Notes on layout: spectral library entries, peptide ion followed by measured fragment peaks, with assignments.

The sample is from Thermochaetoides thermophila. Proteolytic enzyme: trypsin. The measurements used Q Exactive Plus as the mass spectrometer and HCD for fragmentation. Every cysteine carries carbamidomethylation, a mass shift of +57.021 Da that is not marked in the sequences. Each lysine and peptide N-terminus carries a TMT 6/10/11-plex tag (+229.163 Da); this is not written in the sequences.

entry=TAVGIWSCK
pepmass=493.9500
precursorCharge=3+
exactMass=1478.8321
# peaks
{105.066, 214};
{132.080, 332};
{133.043, 207} C(cam) immonium;
{159.091, 6489} W immonium;
{170.060, 431};
{173.467, 231};
{187.086, 640};
{230.170, 919} tag ion;
{257.092, 264};
{268.656, 512} y2++;
{274.118, 173} internal-WS;
{312.172, 167} y3++;
{331.217, 471} b1;
{374.259, 277} a2;
{376.275, 3206} y1;
{382.701, 222};
{387.693, 175};
{396.698, 598} y4-NH3++;
{402.254, 1348} b2;
{429.257, 597};
{473.327, 361} a3;
{501.323, 1642} b3;
{530.349, 186} a4;
{535.303, 203};
{536.305, 4148} y2;
{557.341, 422};
{558.344, 10000} b4;
{605.327, 298} y3-H2O;
{622.335, 290};
{623.337, 7065} y3;
{643.433, 2415} a5;
{662.348, 206};
{666.889, 612};
{670.428, 276};
{671.428, 6064} b5;
{728.449, 216};
{797.470, 163};
{809.417, 1306} y4;
{815.482, 256};
{857.508, 241} b6
END
Probability: 99%

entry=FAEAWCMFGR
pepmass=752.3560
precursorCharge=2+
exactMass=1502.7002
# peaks
{120.080, 1800} F immonium;
{133.043, 1157} C(cam) immonium;
{158.092, 927} y1-NH3;
{159.091, 1044} W immonium;
{173.462, 1122};
{173.472, 1164};
{175.119, 2197} y1;
{215.113, 906} y2-NH3;
{230.169, 6249} tag ion;
{349.242, 2017} a1;
{362.180, 1265} y3-NH3;
{377.237, 3149} b1;
{379.208, 818} y3;
{448.274, 1574} b2;
{510.248, 866} y4;
{549.323, 784} a3;
{577.317, 2955} b3;
{648.354, 3601} b4;
{670.278, 961} y5;
{706.852, 986};
{743.847, 730} parent-NH3++;
{806.438, 972} a5;
{834.434, 2823} b5;
{856.358, 1369} y6;
{903.453, 1040};
{927.394, 3377} y7;
{966.466, 904} a6;
{994.463, 3305} b6;
{1056.437, 1726} y8;
{1125.501, 1954} b7;
{1127.474, 5178} y9;
{1274.542, 2893};
{1328.557, 712};
{1329.564, 1185};
{1331.567, 1308};
{1345.579, 1800};
{1346.578, 6851};
{1347.581, 7513};
{1348.585, 8025};
{1349.587, 10000}
END
Probability: 99%

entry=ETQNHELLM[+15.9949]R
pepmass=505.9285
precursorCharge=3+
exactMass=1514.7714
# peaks
{110.071, 6450} H immonium;
{173.471, 2714};
{175.119, 2192} y1;
{178.053, 1043};
{230.169, 1930} tag ion;
{248.180, 3109};
{255.173, 1629};
{269.170, 2393};
{371.239, 1471} y3-CH4SO;
{375.715, 1880} y6-CH4SO++;
{376.274, 1636};
{397.700, 2345};
{406.216, 3541};
{407.715, 1188} y6++;
{411.699, 1741} b5-NH3++;
{418.993, 1794};
{420.213, 2889} b5++;
{460.260, 1525} b2;
{470.736, 1553};
{471.603, 997};
{471.936, 1976};
{473.249, 1036};
{476.220, 1568} b6-NH3++;
{477.285, 981};
{478.594, 1049};
{478.921, 6586};
{484.323, 5344} y4-CH4SO;
{484.596, 10000} parent-CH4SO+++;
{484.734, 4470} b6++;
{500.256, 2672} parent-NH3+++;
{541.274, 1152} b7++;
{548.322, 1990} y4;
{588.316, 2869} b3;
{605.344, 1594};
{613.365, 6599} y5-CH4SO;
{674.366, 1517} a4;
{677.364, 2424} y5;
{698.343, 1517};
{702.361, 8445} b4;
{750.422, 1224} y6-CH4SO
END
Probability: 99%